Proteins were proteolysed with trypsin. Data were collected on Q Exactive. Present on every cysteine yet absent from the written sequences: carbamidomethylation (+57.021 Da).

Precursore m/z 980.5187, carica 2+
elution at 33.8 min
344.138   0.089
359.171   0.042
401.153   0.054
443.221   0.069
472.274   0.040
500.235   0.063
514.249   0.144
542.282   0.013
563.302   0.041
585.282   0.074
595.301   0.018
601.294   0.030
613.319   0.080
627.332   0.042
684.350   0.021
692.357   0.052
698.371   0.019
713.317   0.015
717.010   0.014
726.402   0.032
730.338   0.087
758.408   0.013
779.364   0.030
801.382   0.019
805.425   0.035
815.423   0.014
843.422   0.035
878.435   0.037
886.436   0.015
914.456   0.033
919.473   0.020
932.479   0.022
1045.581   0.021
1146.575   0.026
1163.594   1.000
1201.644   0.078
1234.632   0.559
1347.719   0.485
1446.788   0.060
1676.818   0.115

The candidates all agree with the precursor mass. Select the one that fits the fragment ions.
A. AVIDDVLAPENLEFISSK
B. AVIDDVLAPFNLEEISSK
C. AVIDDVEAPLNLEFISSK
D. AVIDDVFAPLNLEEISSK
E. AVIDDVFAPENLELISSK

B.

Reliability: 99%
Annotation:
* 359.171 = int PFN
* 514.249 = b5
* 563.302 = y5
* 595.301 = b6-H2O
* 601.294 = int PFNLE
* 613.319 = b6
* 692.357 = y6
* 726.402 = b7
* 730.338 = int PFNLEE
* 805.425 = y7
* 919.473 = y8
* 1146.575 = y10-NH3
* 1163.594 = y10
* 1234.632 = y11
* 1347.719 = y12
* 1446.788 = y13
* 1676.818 = y15